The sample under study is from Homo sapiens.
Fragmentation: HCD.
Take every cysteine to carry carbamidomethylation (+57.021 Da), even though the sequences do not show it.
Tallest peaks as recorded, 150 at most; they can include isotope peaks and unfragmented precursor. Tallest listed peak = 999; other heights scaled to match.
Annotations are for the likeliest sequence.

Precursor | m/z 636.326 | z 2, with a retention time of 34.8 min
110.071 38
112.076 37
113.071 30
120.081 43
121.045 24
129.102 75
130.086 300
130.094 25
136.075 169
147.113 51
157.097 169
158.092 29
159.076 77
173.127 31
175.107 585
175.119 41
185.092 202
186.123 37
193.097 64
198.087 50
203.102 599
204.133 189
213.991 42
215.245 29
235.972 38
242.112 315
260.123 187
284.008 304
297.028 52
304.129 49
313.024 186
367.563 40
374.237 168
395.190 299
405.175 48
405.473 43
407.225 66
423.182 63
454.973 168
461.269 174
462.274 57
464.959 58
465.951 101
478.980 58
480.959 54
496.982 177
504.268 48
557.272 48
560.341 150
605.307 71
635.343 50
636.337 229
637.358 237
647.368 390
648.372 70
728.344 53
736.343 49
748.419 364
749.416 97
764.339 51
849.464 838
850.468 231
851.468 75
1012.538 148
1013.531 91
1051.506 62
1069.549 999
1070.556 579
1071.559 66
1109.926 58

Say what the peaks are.
147.113	y1
204.133	y2
374.237	y4
461.269	y5
560.341	y6
647.368	y7
748.419	y8
849.464	y9
1012.538	y10
1069.549	y11
203.102	b2
260.123	b3
423.182	b4
129.102	y1-H2O
130.086	y1-NH3
186.123	y2-H2O
185.092	b2-H2O
242.112	b3-H2O
405.175	b4-H2O
175.107	a2
395.190	a4
159.076	int TG
136.075	imm. Y
462.274	y5 M+1
648.372	y7 M+1
749.416	y8 M+1
850.468	y9 M+1
851.468	y9 M+2
1070.556	y11 M+1
1071.559	y11 M+2

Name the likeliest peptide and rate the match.
TTGYTTSVSGLGK
Chance of being right: 0.99

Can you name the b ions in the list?
b2, b3 and b4.